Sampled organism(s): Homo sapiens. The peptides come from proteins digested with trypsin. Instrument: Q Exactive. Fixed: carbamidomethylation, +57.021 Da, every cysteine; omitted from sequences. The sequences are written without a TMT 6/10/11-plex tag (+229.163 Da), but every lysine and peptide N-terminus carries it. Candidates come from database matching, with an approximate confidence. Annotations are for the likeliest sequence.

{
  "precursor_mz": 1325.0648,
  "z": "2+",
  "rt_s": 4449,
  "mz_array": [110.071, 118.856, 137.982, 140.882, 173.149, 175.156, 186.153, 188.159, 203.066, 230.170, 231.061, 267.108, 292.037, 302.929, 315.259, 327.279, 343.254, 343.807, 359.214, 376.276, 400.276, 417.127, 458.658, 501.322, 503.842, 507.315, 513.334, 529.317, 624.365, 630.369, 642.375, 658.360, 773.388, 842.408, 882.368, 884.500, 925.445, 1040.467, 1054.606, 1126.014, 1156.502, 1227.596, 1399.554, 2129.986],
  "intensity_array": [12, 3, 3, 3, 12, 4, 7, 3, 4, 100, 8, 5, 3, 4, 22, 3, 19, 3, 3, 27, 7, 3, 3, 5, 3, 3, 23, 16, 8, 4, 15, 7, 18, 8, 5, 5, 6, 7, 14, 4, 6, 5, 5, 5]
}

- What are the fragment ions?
  y1 +K (376.276); y2 +H (513.334); y3 +E (642.375); y5 +LE (884.500); y7 +GL (1054.606); b1 +I (343.254); b2 +G (400.276); b3 +E (529.317); b4 +E (658.360); b5 +D (773.388); y3-H2O (624.365); b6-H3PO4 (842.408); a1 (315.259); a3 (501.322); a4 (630.369); int. DD-CO (203.066); int. DD (231.061); int. EH (267.108); int. DEDG (417.127); imm(H) (110.071); tag ion (230.170)

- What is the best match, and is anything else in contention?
  IGEEDS[+79.9663]T[+79.9663]DDEDGLLEEHK
Assignment confidence: 99%

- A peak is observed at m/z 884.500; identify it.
  The ion observed at m/z 884.500 is y5. It represents the last 5 residues (LEEHK), charge 1+.